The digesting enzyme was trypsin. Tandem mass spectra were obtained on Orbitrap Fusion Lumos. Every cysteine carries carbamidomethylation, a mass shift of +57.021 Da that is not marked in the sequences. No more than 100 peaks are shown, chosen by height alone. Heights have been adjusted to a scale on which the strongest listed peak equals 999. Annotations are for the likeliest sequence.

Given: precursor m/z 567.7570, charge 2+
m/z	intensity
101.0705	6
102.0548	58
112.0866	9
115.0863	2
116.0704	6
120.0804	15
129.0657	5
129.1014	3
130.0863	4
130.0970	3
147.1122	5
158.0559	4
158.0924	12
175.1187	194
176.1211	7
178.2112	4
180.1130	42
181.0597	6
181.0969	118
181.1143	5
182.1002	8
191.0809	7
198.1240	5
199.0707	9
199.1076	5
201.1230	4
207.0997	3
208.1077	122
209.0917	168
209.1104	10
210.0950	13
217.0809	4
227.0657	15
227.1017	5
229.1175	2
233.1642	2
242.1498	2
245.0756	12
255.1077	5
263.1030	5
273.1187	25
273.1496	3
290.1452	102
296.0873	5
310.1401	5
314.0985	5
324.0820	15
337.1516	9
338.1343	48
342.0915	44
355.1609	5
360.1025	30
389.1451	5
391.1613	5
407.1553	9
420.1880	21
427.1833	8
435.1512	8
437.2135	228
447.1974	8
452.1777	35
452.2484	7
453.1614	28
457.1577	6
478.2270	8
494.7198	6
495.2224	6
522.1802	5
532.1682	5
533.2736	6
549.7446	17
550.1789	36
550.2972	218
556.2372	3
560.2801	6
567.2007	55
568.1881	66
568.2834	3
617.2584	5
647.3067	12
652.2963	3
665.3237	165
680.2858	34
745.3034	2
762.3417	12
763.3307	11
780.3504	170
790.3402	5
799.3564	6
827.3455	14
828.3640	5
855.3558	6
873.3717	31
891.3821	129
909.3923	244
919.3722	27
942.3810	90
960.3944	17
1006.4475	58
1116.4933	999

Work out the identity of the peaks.
175.1187: y1 +R; 290.1452: y2 +D; 437.2135: y3 +F; 550.2972: y4 +L; 665.3237: y5 +D; 780.3504: y6 +D; 909.3923: y7 +E; 1006.4475: y8 +P; 355.1609: b3 +QPE; 960.3944: b8; 158.0924: y1-17; 273.1187: y2-17; 420.1880: y3-17; 533.2736: y4-17; 762.3417: y6-18; 763.3307: y6-17; 891.3821: y7-18; 494.7198: y8-18^2; 208.1077: b2-18; 209.0917: b2-17; 337.1516: b3-18; 338.1343: b3-17; 452.1777: b4-18; 453.1614: b4-17; 680.2858: b6-18; 942.3810: b8-18; 101.0705: a1; 198.1240: a2; 199.1076: internal PE-28; 201.1230: internal DL-28; 217.0809: internal ED-28; 227.0657: internal ED-18; 227.1017: internal PE; 229.1175: internal DL; 245.0756: internal ED; 263.1030: internal FD; 342.0915: internal EDD-18; 360.1025: internal EDD; 457.1577: internal PEDD; 102.0548: Imm-E; 112.0866: Imm-R-17; 120.0804: Imm-F; 176.1211: y1 isotope; 209.1104: b2-18 isotope; 210.0950: b2-17 isotope; 495.2224: y8-18^2 isotope

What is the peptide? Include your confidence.
* QPEDDLFDR (confident, 99%)

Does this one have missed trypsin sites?
Zero.

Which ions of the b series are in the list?
b3 and b8.